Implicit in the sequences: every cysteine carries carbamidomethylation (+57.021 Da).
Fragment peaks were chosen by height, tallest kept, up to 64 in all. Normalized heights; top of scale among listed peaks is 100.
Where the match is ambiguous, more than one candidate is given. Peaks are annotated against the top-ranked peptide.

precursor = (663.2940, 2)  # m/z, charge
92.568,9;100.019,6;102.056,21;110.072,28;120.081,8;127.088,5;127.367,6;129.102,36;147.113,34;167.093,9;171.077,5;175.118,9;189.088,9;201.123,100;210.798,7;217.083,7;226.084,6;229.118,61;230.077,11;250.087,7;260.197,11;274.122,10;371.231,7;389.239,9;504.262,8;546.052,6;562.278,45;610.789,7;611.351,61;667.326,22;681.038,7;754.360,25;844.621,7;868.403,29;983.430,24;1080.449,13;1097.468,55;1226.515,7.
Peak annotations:
147.113,y1 +K
260.197,y2 +L
389.239,y3 +E
504.262,y4 +D
667.326,y5 +Y
754.360,y6 +S
868.403,y7 +N
983.430,y8 +D
1097.468,y9 +N
1226.515,y10 +E
229.118,b2 +VE
129.102,y1-H2O
371.231,y3-H2O
1080.449,y9-NH3
201.123,a2
230.077,internal-ND
102.056,Imm-E
Likeliest peptide: VENDNSYDELK
P(correct): 0.99
Modified residues: none
Monoisotopic mass: 1324.5783 Da
Bonds covered: 10 of 10
Observed mass: 1324.573 Da
Order not shown by the fragments: none

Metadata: The sample was prepared from Homo sapiens. Experimental condition: run type: fraction series; strain: Hep3B; material: cells; health: hepatocellular carcinoma; method: Q Exactive, data-dependent LC-MS/MS; fraction: fraction 9. The fragmentation method was HCD.